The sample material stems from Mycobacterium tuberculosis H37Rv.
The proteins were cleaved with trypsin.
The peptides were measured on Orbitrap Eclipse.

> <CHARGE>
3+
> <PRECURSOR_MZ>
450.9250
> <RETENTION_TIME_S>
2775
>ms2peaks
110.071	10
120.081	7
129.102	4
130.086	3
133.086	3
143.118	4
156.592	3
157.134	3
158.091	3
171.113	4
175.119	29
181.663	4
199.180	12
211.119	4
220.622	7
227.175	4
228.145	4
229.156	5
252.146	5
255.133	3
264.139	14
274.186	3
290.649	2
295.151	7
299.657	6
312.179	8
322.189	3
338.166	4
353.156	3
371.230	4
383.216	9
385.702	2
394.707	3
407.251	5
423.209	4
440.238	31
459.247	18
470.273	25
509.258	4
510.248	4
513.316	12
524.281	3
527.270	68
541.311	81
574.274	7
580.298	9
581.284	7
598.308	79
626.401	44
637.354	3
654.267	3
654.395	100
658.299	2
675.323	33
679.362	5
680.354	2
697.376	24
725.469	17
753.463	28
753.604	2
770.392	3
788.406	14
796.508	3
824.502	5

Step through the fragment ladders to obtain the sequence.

From precursor m/z 450.9250 and charge 3+, the neutral mass comes to 1349.753 Da.

y series, read from the C-terminus, starting from water plus a proton (19.018):
y1 175.119: +156.101 = R
y2 312.179: +137.060 = H
y3 383.216: +71.037 = A
y4 440.238: +57.022 = G
y5 527.270: +87.032 = S
y6 598.308: +71.038 = A
y7 697.376: +99.068 = V
Mass difference, last y ion to MH+: 653.38 = residues not identified by this step

From the N-terminus, the b series, with one proton (1.007) as its origin:
b2 228.145: +227.138 = tentatively A + R, or L/I + N, or Q + V, order unknown
b4 470.273: +242.128 = tentatively E + L/I, or K + N, order unknown
b5 541.311: +71.038 = A
b6 654.395: +113.084 = L/I
b7 753.463: +99.068 = V
b8 824.502: +71.039 = A

From these steps alone: [227.138][242.128]ALVASGAHR. Leu and Ile weigh the same, so both are written L.

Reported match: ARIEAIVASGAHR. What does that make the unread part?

Gap 227.138 -> AR (227.138)
Gap 242.128 -> IE (242.127)
Whole peptide: calculated 1349.753 Da, measured 1349.753.

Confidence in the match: 0.99
Peak assignments: 175.119: y1, 312.179: y2, 156.592: y2 2+, 383.216: y3, 440.238: y4, 220.622: y4 2+, 527.270: y5, 264.139: y5 2+, 598.308: y6, 299.657: y6 2+, 697.376: y7, 228.145: b2, 470.273: b4, 541.311: b5, 654.395: b6, 753.463: b7, 824.502: b8, 158.091: y1-NH3, 295.151: y2-NH3, 423.209: y4-NH3, 509.258: y5-H2O, 510.248: y5-NH3, 255.133: y5-H2O 2+, 580.298: y6-H2O, 581.284: y6-NH3, 290.649: y6-H2O 2+, 679.362: y7-H2O, 680.354: y7-NH3, 211.119: b2-NH3, 524.281: b5-NH3, 513.316: a5, 626.401: a6, 725.469: a7, 796.508: a8, 143.118: internal-VA-CO, 171.113: internal-VA, 353.156: internal-SGAH, 371.230: internal-IVAS, 110.071: Imm-H
Probably mixed in: ILTDHFR (2+, m/z 451.25): 227.175: b2, 322.189: y2, 459.247: y3, 574.274: y4, 675.323: y5, 788.406: y6